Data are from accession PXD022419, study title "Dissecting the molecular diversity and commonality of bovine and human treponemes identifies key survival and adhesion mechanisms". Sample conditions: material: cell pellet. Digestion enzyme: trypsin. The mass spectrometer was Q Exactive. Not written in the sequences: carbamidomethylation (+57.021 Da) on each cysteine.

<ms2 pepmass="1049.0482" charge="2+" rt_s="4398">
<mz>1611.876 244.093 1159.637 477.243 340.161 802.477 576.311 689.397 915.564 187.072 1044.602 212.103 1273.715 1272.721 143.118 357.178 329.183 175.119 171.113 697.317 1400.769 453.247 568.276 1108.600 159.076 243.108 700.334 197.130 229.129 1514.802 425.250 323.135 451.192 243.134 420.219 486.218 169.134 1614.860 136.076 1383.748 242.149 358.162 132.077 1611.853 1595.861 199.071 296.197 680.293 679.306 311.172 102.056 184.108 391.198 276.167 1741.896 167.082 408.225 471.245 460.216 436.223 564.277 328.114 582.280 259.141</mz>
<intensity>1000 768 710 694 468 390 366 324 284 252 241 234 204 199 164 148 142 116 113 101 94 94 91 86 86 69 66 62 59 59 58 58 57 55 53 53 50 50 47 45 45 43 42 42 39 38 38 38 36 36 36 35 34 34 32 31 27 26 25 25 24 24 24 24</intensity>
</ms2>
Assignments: 1611.876 is y_15 | 244.093 is b_3 | 1159.637 is y_11 | 477.243 is y_5 | 340.161 is int. PNQ | 802.477 is y_8 | 576.311 is y_6 | 689.397 is y_7 | 915.564 is y_9 | 187.072 is b_2 | 1044.602 is y_10 | 212.103 is int. PN | 1273.715 is y_12 iso1 | 1272.721 is y_12 | 143.118 is int. GL-CO | 357.178 is b_4 | 329.183 is a_4 | 175.119 is y_1 | 171.113 is int. GL | 697.317 is b_7 | 1400.769 is y_13 | 453.247 is int. PNQI | 568.276 is int. PNQID | 159.076 is a_2 | 243.108 is int. NQ | 243.134 is int. LE | 420.219 is y_4 | 486.218 is b_5 | 1383.748 is y_13-NH3 | 242.149 is int. QI | 358.162 is int. IDE | 680.293 is b_7-NH3 | 679.306 is b_7-H2O | 102.056 is E immonium | 184.108 is int. PN-CO | 276.167 is y_2 | 471.245 is int. IDEI | 460.216 is y_5-NH3 | 259.141 is y_2-NH3
Putative peptide: DAGLEPNQIDEILLVGGSTR
Confidence: 99%
Theoretical neutral mass: 2096.0750 Da; Matched intensity: 88%; Cleavages seen: 16 of 19; From protein: Chaperone protein DnaK (dnaK, A0AA87TFF2); Location: 319-338; Neutral mass: 2096.082 Da